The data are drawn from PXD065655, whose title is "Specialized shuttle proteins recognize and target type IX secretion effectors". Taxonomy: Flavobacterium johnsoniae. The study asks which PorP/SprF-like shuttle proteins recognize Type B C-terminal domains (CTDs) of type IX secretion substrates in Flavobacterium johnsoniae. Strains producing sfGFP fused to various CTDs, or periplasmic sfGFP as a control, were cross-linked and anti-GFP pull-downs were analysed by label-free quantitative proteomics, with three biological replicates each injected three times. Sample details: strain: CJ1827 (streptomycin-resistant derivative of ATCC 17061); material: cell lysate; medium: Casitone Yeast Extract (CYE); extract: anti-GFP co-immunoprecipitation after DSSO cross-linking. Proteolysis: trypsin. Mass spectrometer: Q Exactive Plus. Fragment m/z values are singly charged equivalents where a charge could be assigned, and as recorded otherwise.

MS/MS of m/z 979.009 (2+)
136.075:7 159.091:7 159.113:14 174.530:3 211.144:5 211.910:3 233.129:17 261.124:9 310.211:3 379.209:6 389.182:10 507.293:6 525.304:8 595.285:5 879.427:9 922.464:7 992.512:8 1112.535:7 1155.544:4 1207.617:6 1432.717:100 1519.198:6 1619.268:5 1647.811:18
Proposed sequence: IPVSQPQNTIGNITD[Carbamidomethyl]FR
Probability correct: 0.30
Lower-ranked matches: none of these (confidence 0.70)
What each peak is: b2 (211.144); b3 (310.211); b5-H2O (507.293); b5 (525.304); y4 (595.285); y7 (879.427); y16 2+ (922.464); y8 (992.512); y10 (1207.617); y12 (1432.717); y14 (1647.811)